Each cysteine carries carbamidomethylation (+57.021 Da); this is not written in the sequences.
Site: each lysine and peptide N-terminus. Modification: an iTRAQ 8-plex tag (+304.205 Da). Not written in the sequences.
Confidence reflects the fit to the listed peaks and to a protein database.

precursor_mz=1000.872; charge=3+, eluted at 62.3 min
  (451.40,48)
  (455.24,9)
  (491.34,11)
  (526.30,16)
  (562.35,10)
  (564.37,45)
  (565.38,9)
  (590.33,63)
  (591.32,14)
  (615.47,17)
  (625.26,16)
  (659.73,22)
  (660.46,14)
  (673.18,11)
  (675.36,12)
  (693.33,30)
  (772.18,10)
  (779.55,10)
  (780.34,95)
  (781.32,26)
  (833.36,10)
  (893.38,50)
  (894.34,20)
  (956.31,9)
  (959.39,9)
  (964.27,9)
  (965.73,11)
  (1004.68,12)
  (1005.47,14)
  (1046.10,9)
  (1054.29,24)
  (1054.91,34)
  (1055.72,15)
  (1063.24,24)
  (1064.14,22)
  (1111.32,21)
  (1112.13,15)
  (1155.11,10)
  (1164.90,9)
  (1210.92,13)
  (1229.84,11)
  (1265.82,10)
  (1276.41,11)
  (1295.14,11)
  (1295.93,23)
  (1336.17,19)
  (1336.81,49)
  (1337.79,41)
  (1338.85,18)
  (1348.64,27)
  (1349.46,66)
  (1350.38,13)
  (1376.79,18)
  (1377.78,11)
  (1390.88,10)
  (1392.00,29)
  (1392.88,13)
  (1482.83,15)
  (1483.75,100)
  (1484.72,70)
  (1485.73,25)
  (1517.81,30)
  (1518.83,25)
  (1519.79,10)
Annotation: y1+ (451.40), b2+ (491.34), a3+ (562.35), y2+ (564.37), y2+ iso1 (565.38), b3+ (590.33), b3+ iso1 (591.32), y3-H2O+ or a4+ (675.36), y3+ (693.33), y4+ (780.34), y4+ iso1 (781.32), y12++ (833.36), y5+ (893.38), y5+ iso1 (894.34), b6+ (964.27), b16++ (1005.47), b17++ (1054.91), b18++ (1111.32), b10+ (1336.81), b10+ iso1 (1337.79), b11+ (1483.75), b11+ iso1 (1484.72), y11+ (1517.81), y11+ iso1 (1518.83)
Peptide call: GEVP(ox)CTVTTAFPLDEAVLSELK
Chance of being right: 70%
Also possible: -
Neutral mass: 2999.594 Da

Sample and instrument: Sample: Rattus rattus. Conditions of this sample: material: INS-1E insulinoma cells; strain: INS-1E. The protease used was trypsin. For these measurements the instrument was LTQ Orbitrap Velos and fragmentation was done by CID. Fragment tolerance: 0.5 m/z.